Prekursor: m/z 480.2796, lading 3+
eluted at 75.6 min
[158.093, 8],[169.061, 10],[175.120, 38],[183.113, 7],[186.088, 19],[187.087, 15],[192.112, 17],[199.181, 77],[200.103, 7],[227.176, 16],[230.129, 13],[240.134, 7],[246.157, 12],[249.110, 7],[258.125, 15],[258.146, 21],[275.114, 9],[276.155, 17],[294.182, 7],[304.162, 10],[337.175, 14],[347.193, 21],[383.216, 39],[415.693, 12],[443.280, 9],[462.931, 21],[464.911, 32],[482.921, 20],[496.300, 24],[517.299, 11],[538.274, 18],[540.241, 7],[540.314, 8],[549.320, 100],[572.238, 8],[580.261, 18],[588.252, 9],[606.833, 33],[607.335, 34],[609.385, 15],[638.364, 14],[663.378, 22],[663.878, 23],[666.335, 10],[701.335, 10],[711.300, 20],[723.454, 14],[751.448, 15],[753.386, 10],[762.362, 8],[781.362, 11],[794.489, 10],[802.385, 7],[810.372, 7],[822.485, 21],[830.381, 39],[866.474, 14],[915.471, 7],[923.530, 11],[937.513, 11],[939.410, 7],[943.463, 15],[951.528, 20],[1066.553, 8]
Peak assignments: y2 (276.155) | y3 (347.193) | y5 (517.299) | y8^2 (443.280) | y10^2 (549.320) | y11^2 (606.833) | y12^2 (663.378) | b2 (227.176) | y2-H2O (258.146) | y10-H2O^2 (540.314) | a2 (199.181) | internal PDRLVG (638.364) | y11^2 iso1 (607.335) | y12^2 iso1 (663.878)
Rank 1: LLDPDRLVGIAEK
Confidence: 99%
Modified residues: none | Chemical formula: C64H111N17O20 | Monoisotopic mass: 1437.8191 Da | Share of listed intensity explained: 36% | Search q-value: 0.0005 | Taxon: Chlamydomonas reinhardtii | Neutral mass: 1437.817 Da

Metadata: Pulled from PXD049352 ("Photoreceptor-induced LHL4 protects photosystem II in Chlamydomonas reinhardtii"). The sample was obtained from Chlamydomonas reinhardtii. For digestion, trypsin was used. What were the spectra measured on? Orbitrap Exploris 480.